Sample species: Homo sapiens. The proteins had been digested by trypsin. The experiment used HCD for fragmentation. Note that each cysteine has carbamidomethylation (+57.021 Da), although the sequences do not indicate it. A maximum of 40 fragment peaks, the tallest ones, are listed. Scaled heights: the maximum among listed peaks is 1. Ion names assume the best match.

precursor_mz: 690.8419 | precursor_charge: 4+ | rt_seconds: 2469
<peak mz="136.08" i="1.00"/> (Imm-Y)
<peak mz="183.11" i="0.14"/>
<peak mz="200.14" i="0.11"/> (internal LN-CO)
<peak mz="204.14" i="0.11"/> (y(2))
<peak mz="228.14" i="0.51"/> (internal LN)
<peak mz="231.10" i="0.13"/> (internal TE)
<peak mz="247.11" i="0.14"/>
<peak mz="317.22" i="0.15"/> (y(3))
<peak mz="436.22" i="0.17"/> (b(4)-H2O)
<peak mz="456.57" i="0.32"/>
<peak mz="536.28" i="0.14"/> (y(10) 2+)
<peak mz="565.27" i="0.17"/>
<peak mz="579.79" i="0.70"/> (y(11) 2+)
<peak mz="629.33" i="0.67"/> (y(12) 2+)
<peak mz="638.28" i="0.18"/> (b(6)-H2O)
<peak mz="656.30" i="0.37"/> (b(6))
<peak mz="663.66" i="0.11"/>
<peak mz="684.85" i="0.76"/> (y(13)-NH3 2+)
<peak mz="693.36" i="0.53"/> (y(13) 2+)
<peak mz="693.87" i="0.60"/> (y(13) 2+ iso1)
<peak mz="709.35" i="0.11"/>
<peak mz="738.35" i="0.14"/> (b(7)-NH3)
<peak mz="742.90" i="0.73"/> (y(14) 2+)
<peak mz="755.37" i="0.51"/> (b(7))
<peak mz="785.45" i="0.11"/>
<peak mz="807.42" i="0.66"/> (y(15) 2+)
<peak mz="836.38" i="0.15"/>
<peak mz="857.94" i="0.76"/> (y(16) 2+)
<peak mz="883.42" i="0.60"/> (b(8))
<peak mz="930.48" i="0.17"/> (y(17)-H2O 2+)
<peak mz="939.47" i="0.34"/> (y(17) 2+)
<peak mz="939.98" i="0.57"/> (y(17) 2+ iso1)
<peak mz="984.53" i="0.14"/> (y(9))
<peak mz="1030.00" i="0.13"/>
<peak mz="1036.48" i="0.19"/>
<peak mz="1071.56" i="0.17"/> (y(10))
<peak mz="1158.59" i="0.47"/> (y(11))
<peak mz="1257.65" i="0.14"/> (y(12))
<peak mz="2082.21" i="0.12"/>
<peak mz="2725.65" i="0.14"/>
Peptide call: EPLNSDVQYTEVQVSSAESHKDLGK, probability 99%
Chemical formula: C117H186N32O45 | Theoretical neutral mass: 2759.3250 Da | Mass error: +4.9 ppm | Share of listed intensity explained: 86% | Precursor neutral mass: 2759.338 Da